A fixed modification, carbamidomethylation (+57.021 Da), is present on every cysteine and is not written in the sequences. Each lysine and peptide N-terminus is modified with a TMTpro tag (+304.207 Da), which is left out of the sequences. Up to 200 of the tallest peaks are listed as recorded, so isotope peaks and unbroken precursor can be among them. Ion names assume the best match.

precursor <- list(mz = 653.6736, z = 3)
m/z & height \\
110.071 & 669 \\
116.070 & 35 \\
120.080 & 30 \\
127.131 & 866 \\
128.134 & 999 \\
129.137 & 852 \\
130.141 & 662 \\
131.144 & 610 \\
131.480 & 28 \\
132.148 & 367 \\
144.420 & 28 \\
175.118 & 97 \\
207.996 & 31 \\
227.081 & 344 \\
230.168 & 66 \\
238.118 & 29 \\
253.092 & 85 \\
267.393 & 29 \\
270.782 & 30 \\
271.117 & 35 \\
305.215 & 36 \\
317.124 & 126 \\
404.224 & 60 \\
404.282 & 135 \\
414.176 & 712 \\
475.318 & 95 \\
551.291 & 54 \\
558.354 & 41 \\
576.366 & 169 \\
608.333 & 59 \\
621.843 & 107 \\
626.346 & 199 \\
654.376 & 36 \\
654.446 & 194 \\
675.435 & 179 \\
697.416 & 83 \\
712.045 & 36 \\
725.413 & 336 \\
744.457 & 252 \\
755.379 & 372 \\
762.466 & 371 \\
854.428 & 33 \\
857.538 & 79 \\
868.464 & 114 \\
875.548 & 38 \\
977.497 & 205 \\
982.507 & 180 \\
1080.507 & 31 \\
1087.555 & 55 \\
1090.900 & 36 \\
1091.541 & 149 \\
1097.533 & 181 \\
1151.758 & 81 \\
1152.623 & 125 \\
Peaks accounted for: imm H at 110.071 | imm F at 120.080 | tag reporter at 127.131 | tag reporter at 128.134 | tag reporter at 129.137 | tag reporter at 130.141 | tag reporter at 131.144 | tag reporter at 132.148 | y1 at 175.118 | internal HD at 253.092 | whole tag at 305.215 | y4 at 404.224 | y5 at 551.291 | b3-H2O at 608.333 | b3 at 626.346 | a4 at 697.416 | b4 at 725.413 | y7 at 755.379 | y8 at 868.464 | b6 at 977.497 | y9 at 982.507 | y10-NH3 at 1080.507 | b7 at 1091.541 | y10 at 1097.533
Top candidate: FSSVHDNIGFFAASR
Certainty: 99%
Matched intensity: 67%
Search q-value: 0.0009
Order not shown by the fragments: F1-S3, G9-F10, A12-S14

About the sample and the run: Cleavage enzyme: trypsin. Instrument of acquisition: Orbitrap Exploris 480. The peak lists were processed by MaxQuant, which moves fragments of known charge to their 1+ m/z.